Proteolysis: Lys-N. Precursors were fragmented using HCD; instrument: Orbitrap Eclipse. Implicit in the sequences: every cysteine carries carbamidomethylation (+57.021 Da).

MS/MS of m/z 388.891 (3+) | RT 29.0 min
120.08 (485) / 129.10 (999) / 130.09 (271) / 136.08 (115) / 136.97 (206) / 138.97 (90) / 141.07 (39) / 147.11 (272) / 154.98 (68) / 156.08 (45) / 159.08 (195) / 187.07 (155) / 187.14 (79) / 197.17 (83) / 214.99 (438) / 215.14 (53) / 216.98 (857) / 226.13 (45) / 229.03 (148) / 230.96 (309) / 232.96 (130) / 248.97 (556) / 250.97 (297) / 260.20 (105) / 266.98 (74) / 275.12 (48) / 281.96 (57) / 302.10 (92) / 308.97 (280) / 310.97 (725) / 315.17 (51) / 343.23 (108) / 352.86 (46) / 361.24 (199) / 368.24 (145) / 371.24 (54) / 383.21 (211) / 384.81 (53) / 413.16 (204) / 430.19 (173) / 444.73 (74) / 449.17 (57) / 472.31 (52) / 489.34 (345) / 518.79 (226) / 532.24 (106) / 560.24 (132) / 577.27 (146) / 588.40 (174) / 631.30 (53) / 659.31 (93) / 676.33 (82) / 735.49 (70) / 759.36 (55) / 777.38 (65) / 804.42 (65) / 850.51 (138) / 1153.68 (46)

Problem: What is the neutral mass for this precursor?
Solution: M = (m/z − 1.00728) × 3 = 1163.651 Da.

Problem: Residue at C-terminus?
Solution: Lysine, symbol K.

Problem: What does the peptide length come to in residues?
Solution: 10 amino acid residues.

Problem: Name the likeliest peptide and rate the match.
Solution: KGEDFVKTLK
Probability: 99%

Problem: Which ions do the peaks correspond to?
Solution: 147.11 y1; 260.20 y2; 361.24 y3; 489.34 y4; 588.40 y5; 735.49 y6; 368.24 y6^2; 850.51 y7; 518.79 y9^2; 315.17 b3; 430.19 b4; 577.27 b5; 676.33 b6; 804.42 b7; 129.10 y1-H2O; 130.09 y1-NH3; 343.23 y3-H2O; 472.31 y4-NH3; 413.16 b4-NH3; 560.24 b5-NH3; 659.31 b6-NH3; 444.73 b8-NH3^2; 383.21 p-NH3^3; 302.10 int(GED); 449.17 int(GEDF); 120.08 imm(F)

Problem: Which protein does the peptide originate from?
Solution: Malate dehydrogenase, mitochondrial (MDH2, P40926), residues 329 to 338.

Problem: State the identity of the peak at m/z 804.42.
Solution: m/z 804.42 = b7; the first 7 residues (KGEDFVK), charge 1+.

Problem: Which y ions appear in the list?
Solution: y1, y2, y3, y4, y5, y6, y7 and y9.

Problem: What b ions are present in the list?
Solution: b3, b4, b5, b6 and b7.